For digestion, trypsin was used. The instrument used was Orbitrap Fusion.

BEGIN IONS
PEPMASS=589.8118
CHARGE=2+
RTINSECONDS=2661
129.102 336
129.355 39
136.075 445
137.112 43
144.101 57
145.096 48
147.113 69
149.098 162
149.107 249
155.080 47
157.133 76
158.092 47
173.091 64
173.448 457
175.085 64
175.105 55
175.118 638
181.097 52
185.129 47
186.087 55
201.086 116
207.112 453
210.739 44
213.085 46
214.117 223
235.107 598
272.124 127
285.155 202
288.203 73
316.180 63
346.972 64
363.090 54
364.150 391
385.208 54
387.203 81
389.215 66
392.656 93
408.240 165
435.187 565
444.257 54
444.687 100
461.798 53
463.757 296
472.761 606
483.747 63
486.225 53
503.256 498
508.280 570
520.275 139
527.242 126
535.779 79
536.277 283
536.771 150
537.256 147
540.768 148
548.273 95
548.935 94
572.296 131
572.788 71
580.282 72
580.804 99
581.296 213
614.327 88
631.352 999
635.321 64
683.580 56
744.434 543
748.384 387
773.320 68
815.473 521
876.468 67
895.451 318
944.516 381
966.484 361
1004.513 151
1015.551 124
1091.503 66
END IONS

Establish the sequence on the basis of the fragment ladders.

The uncharged mass of the precursor at m/z 589.8118 (2+) is 1177.609 Da.

Start at 19.018 (water plus a proton) and follow the y series from the C-terminus:
y1 175.118: +156.100 = R
y3 389.215: +214.097 = a mass that would fit D + V
y4 503.256: +114.041 = N
y5 631.352: +128.096 = K
y6 744.434: +113.082 = L/I
y7 815.473: +71.039 = A
y8 944.516: +129.043 = E
y9 1015.551: +71.035 = A
What remains between the final y ion and the whole peptide (MH+)? 163.07 = Y

The b-ion series, read from the N-terminus, with a start of 1.007 (one proton):
b2 235.107: +234.100 = a mass that would fit A + Y, or F + S, or H + P
b3 364.150: +129.043 = E
b4 435.187: +71.037 = A
b5 548.273: +113.086 = L/I
b 1004.513: +456.240 = a gap of unknown composition
What remains between the final b ion and the whole peptide (MH+, less water)? 156.09 = R

The steps fix YAEALKN<214.097>R, where a mass stands for residues that they leave open. I and L are not distinguished.

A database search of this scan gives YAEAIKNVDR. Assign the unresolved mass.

- VD: calculated 214.095, observed 214.097
Its calculated mass is 1177.609 Da, and the precursor gives 1177.609.

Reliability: confident
Fragment assignments: imm. Y 136.08 | internal AI-CO 157.13 | y1-NH3 158.09 | internal AE-CO 173.09 | y1 175.12 | internal AI 185.13 | internal AE 201.09 | a2 207.11 | internal NV 214.12 | b2 235.11 | internal AEA 272.12 | y5++ 316.18 | b3 364.15 | internal AEAI 385.21 | y3 389.22 | y7++ 408.24 | b4 435.19 | y8-H2O++ 463.76 | y8++ 472.76 | y4 503.26 | y9++ 508.28 | a5 520.28 | b5 548.27 | precursor-H2O++ 580.80 | precursor-NH3++ 581.30 | y5-NH3 614.33 | y5 631.35 | y6 744.43 | y7 815.47 | y8 944.52 | b9 1004.51 | y9 1015.55